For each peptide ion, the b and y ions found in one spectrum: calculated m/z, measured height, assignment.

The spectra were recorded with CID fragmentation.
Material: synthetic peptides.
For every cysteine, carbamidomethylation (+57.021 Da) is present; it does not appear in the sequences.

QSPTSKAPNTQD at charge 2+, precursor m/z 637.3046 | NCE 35
216.098  7 b2+
262.103  5 y2+
313.151  1 b3+
315.166  1 b6++
363.151  5 y3+
399.211  1 b8++
414.198  9 b4+
456.233  1 b9++
477.194  2 y4+
481.233  1 y9++
501.230  2 b5+
506.757  3 b10++
529.759  100 y10++
570.786  15 b11++
573.275  4 y11++
574.247  52 y5+
645.284  22 y6+
700.362  7 b7+
773.379  15 y7+
797.415  2 b8+
860.411  12 y8+
911.458  2 b9+
961.458  3 y9+
1012.506  4 b10+
1058.511  44 y10+
1145.543  1 y11+

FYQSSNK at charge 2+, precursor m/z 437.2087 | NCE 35
147.113  8 y1+
218.114  1 y4++
261.156  4 y2+
282.143  3 y5++
311.139  37 b2+
348.188  7 y3+
363.674  3 y6++
439.198  1 b3+
526.230  11 b4+
563.278  100 y5+
613.262  1 b5+
726.342  14 y6+
727.305  7 b6+

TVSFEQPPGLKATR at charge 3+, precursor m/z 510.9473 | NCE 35
174.106  1 y3++
175.119  1 y1+
201.123  13 b2+
238.153  1 y4++
276.167  1 y2+
288.155  3 b3+
294.695  1 y5++
323.206  1 y6++
347.204  1 y3+
420.259  10 y8++
435.224  1 b4+
475.299  6 y4+
484.288  7 y9++
548.809  9 y10++
564.266  1 b5+
588.383  1 y5+
592.819  1 b11++
622.343  12 y11++
628.338  2 b12++
645.404  1 y6+
665.859  100 y12++
678.862  1 b13++
692.325  3 b6+
715.394  1 y13++
742.457  1 y7+
789.378  1 b7+
839.510  1 y8+
886.430  1 b8+
943.452  1 b9+
967.568  1 y9+
1096.611  1 y10+
1184.631  1 b11+

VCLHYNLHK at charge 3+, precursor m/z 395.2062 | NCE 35
142.589  1 y2++
147.113  3 y1+
199.132  1 y3++
255.628  6 b4++
256.153  6 y4++
260.106  24 b2+
284.172  1 y2+
337.160  2 b5++
337.685  11 y5++
373.190  1 b3+
397.256  1 y3+
406.214  4 y6++
450.723  1 b7++
462.756  100 y7++
510.249  10 b4+
511.299  6 y4+
519.253  18 b8++
542.771  59 y8++
673.313  1 b5+
674.362  6 y5+
787.356  1 b6+
811.421  1 y6+
900.440  2 b7+
924.505  1 y7+

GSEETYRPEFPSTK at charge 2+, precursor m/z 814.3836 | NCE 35
248.160  3 y2+
274.103  1 b3+
335.193  5 y3+
403.146  2 b4+
403.208  2 y7++
412.183  1 b7++
432.245  41 y4+
481.259  1 y8++
504.194  2 b5+
562.790  4 y9++
579.314  42 y5+
598.765  4 b10++
613.314  13 y10++
647.291  5 b11++
667.257  3 b6+
677.836  26 y11++
690.807  1 b12++
708.356  1 y6+
741.331  4 b13++
742.357  8 y12++
785.873  5 y13++
805.409  83 y7+
823.358  20 b7+
920.411  3 b8+
961.510  13 y8+
1049.453  85 b9+
1124.573  16 y9+
1196.522  100 b10+
1225.621  12 y10+
1293.575  3 b11+
1354.664  3 y11+
1380.607  16 b12+
1481.654  13 b13+
1483.706  1 y12+

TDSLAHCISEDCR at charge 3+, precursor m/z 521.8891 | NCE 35
168.078  1 y2++
175.119  1 y1+
217.082  17 b2+
290.113  1 y4++
304.114  3 b3+
313.151  1 b6++
333.629  4 y5++
335.150  10 y2+
390.171  2 y6++
393.166  2 b7++
417.198  3 b4+
449.708  17 b8++
450.177  17 y3+
470.187  5 y7++
488.235  3 b5+
493.224  7 b9++
538.716  5 y8++
557.745  3 b10++
574.235  28 y9++
579.219  12 y4+
615.259  4 b11++
625.294  1 b6+
630.777  11 y10++
666.251  30 y5+
674.293  100 y11++
695.274  1 b12++
731.806  7 y12++
779.335  1 y6+
785.325  1 b7+
898.409  3 b8+
939.366  1 y7+
985.441  1 b9+
1147.462  1 y9+

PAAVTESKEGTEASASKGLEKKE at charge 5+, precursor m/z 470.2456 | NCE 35
138.581  1 y2++
148.060  3 y1+
169.097  3 b2+
202.629  1 y3++
216.131  1 y5+++
235.138  1 y6+++
240.134  4 b3+
267.150  1 y4++
276.155  5 y2+
277.836  1 y7+++
306.847  1 y8+++
330.526  4 y9+++
339.203  9 b4+
352.203  2 y6++
359.536  25 y10+++
383.215  32 y11+++
392.714  1 b8++
404.250  3 y3+
416.250  4 y7++
426.230  5 y12+++
440.250  5 b5+
457.235  5 b9++
459.766  27 y8++
459.912  27 y13+++
478.919  1 y14+++
495.285  30 y9++
521.934  2 y15+++
533.293  3 y4+
536.269  5 b11++
538.801  100 y10++
548.941  1 b17+++
564.632  7 y16+++
567.948  2 b18+++
569.293  15 b6+
574.320  31 y11++
593.643  28 y17+++
600.791  35 b12++
605.643  2 b19+++
636.309  5 b13++
636.657  11 y18+++
638.841  6 y12++
646.377  1 y5+
648.657  1 b20+++
656.325  4 b7+
670.339  9 y19+++
679.825  1 b14++
689.365  1 y13++
691.355  1 b21+++
703.362  4 y20+++
703.398  4 y6+
715.344  1 b15++
717.875  1 y14++
750.720  1 y22+++
758.860  1 b16++
782.397  1 y15++
784.420  1 b8+
831.493  1 y7+
846.444  1 y16++
851.418  1 b18++
889.960  1 y17++
907.960  1 b19++
913.463  1 b9+
918.525  1 y8+
954.481  1 y18++
970.484  1 b10+
972.481  1 b20++
989.563  1 y9+
1071.532  1 b11+

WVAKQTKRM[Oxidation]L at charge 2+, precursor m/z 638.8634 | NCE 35
279.137  3 y2+
286.155  15 b2+
332.694  1 y5++
357.192  12 b3+
435.238  15 y3+
460.771  13 y7++
485.287  9 b4+
496.289  100 y8++
499.798  18 b8++
545.824  11 y9++
563.333  10 y4+
573.316  25 b9++
613.346  14 b5+
664.381  27 y5+
714.393  8 b6+
792.440  40 y6+
842.488  9 b7+
920.535  17 y7+
991.572  36 y8+
998.589  6 b8+
1090.640  1 y9+

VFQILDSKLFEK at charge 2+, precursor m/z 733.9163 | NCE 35
247.144  13 b2+
276.155  10 y2+
375.203  22 b3+
376.221  7 y6++
423.224  11 y3+
466.266  1 b8++
488.287  18 b4+
490.277  2 y8++
536.308  13 y4+
596.342  1 b10++
601.371  32 b5+
610.848  20 y10++
664.403  6 y5+
684.382  40 y11++
716.398  100 b6+
751.435  29 y6+
803.430  8 b7+
866.462  45 y7+
931.525  6 b8+
979.546  60 y8+
1044.609  17 b9+
1092.630  36 y9+
1191.677  9 b10+
1220.688  13 y10+
1320.720  17 b11+
1367.757  1 y11+